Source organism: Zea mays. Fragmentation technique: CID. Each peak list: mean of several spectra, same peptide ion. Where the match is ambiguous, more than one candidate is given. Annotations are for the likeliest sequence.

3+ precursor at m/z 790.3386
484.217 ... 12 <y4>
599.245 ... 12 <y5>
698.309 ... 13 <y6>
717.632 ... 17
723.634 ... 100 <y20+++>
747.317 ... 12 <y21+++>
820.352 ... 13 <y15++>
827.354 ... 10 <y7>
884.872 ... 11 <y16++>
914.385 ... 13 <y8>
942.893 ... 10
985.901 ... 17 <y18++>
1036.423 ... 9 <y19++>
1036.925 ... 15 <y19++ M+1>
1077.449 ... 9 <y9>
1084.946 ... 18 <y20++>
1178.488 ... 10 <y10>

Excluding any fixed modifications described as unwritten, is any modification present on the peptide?
No modifications to list.

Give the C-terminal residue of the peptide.
R, arginine.

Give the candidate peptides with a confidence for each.
* EAPTSDESSSTVTYSEVDGDHR | 0.99